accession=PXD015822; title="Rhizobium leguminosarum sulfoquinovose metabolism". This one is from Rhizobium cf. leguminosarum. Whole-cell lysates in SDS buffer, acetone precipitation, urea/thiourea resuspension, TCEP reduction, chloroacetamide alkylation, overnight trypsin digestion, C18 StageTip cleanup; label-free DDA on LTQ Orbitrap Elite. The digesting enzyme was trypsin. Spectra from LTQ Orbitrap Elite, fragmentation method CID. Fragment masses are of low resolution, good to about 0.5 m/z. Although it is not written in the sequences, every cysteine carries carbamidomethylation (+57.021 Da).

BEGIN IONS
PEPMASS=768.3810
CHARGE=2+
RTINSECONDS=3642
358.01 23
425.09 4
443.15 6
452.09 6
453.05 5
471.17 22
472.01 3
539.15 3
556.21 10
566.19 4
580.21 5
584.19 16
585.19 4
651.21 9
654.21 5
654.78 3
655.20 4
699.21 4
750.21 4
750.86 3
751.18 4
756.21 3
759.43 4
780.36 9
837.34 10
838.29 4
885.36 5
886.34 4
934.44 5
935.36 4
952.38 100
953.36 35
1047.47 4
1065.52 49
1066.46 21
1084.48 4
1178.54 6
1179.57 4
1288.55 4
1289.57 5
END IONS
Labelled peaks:
452.09  y4
580.21  y5
651.21  y6
780.36  y7
837.34  y8
952.38  y9
1065.52  y10
1178.54  y11
654.21  y12²⁺
358.01  b3
471.17  b4
584.19  b5
699.21  b6
756.21  b7
885.36  b8
1084.48  b10
1288.55  b12
934.44  y9-H2O
1047.47  y10-H2O
1289.57  y12-H2O
566.19  b5-H2O
443.15  a4
556.21  a5
759.43  prec-H2O²⁺
472.01  b4 isotope
585.19  b5 isotope
838.29  y8 isotope
953.36  y9 isotope
1179.57  y11 isotope
Candidate: LDEILN[Deamidated]GEAQGFTK [0.99]
Chemical formula: C67H106N16O25; Monoisotopic mass: 1534.7515 Da; Precursor error: -2.6 ppm; Share of listed intensity explained: 86%; Bonds covered: 10 of 13; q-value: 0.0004; Observed mass: 1534.747 Da; Residues the ladder does not order: L1-D2, G11-F12, T13-K14